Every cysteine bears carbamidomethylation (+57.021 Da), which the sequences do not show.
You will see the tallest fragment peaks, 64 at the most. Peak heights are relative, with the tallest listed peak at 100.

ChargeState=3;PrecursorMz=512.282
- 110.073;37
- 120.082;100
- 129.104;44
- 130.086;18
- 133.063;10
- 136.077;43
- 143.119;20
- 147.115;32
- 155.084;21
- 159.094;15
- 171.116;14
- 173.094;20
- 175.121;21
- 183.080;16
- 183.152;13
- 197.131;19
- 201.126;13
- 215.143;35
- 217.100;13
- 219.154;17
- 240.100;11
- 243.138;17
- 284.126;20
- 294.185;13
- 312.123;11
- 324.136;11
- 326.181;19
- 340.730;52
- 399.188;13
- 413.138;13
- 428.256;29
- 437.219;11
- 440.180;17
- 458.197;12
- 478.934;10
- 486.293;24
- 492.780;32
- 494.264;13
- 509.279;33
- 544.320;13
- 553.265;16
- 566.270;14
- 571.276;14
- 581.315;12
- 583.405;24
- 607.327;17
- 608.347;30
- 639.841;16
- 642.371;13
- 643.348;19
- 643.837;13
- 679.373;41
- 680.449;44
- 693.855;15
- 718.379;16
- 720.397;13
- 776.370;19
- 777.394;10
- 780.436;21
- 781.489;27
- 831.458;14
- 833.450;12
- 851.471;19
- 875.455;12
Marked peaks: 147.115 is y(1)+, 509.279 is y(4)+, 608.347 is y(5)+, 780.436 is y(7)+, 851.471 is y(8)+, 458.197 is b(4)+, 571.276 is b(5)+, 129.104 is y(1)-H2O+, 130.086 is y(1)-NH3+, 201.126 is y(2)-NH3+, 183.080 is b(2)-H2O+, 312.123 is b(3)-H2O+, 440.180 is b(4)-H2O+, 553.265 is b(5)-H2O+, 173.094 is a(2)+, 136.077 is Imm-Y
Putative IDs:
* EAEQILATAVYQAK (99%)
Mods: none
Elemental formula: C68H111N17O23
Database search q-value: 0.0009
Observed mass: 1533.824 Da
Order not shown by the fragments: E1-Q4, T8-A9, Y11-A13

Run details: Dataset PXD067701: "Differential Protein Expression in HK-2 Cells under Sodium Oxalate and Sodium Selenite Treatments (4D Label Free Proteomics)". Source organism: Homo sapiens. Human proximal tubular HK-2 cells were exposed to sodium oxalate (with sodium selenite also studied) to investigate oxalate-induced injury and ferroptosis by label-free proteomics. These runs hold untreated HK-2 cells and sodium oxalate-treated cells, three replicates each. Recorded for this sample: strain: HK-2; material: cells. Protein cleavage by trypsin. The instrument in this experiment was Q Exactive; ions were fragmented by HCD.